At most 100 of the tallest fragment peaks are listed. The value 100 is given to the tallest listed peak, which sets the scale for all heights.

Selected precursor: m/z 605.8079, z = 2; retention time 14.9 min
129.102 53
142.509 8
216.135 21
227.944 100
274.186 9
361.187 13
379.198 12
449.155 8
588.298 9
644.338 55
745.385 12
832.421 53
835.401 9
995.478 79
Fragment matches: 274.186 [y2] | 644.338 [y6] | 745.385 [y7] | 832.421 [y8] | 995.478 [y9] | 216.135 [b2] | 379.198 [b3] | 361.187 [b3-H2O]
Sequence: SKYSTPSGEVR
Match confidence: very high
Theoretical neutral mass: 1209.5990 Da
Intensity explained: 58%
Bond coverage: 5 of 10
Precursor neutral mass: 1209.601 Da
Residues whose order the peaks leave open: S1-K2, P6-E9, V10-R11

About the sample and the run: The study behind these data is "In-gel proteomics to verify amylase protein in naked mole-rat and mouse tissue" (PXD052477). Organisms in this study: Mus musculus and Heterocephalus glaber. Sample conditions: extract: in-gel tryptic digest. The protease used was trypsin. Instrument and fragmentation method: Orbitrap Exploris 480, HCD.